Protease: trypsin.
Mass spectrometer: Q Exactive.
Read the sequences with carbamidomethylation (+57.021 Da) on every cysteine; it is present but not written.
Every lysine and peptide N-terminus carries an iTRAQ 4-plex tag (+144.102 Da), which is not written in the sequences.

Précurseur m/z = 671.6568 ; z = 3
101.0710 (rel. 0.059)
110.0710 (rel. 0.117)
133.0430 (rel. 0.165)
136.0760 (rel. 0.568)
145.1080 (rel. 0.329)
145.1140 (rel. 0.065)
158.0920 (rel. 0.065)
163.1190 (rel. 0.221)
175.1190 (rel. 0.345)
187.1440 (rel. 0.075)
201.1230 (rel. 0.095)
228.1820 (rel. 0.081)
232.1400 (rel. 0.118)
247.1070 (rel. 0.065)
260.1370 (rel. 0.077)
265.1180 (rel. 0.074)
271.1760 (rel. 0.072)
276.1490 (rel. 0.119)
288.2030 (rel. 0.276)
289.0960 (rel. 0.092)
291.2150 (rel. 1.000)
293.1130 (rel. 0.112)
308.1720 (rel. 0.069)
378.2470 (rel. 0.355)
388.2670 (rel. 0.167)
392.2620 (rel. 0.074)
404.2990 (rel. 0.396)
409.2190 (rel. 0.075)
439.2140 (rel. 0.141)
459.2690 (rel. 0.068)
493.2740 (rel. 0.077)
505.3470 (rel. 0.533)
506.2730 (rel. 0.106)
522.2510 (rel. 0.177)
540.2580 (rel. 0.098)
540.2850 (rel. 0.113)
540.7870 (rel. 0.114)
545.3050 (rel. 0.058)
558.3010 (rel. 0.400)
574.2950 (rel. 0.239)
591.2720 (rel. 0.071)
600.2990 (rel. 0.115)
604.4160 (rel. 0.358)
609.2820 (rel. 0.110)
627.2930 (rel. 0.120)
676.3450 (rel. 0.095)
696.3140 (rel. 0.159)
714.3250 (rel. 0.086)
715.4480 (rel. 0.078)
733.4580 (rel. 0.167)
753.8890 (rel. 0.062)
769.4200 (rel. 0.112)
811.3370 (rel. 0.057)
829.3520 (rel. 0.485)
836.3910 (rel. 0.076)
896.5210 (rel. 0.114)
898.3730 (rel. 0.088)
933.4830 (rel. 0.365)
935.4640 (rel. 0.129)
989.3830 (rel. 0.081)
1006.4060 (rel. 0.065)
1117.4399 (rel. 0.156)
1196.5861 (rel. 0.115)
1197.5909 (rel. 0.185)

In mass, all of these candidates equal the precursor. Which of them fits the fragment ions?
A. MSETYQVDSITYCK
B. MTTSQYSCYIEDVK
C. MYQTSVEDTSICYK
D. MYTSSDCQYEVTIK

Option D: MYTSSDCQYEVTIK.

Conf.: 99%
Fragment annotation: 291.2150 [y_1], 136.0760 [Imm-Y], 505.3470 [y_3], 829.3520 [b_6], 404.2990 [y_2], 604.4160 [y_4], 145.1080 [intact tag], 522.2510 [b_3-H2O], 733.4580 [y_5], 133.0430 [Imm-C(cam)], 696.3140 [b_5-H2O], 1117.4399 [b_8], 439.2140 [b_2], 627.2930 [b_4], 276.1490 [b_1], 896.5210 [y_6], 293.1130 [YE internal], 609.2820 [b_4-H2O], 540.2580 [b_3], 201.1230 [VT internal], 289.0960 [CQ internal], 714.3250 [b_5], 989.3830 [b_7], 715.4480 [y_5-H2O], 265.1180 [YT internal], 247.1070 [YT-H2O internal], 101.0710 [Imm-Q], 811.3370 [b_6-H2O]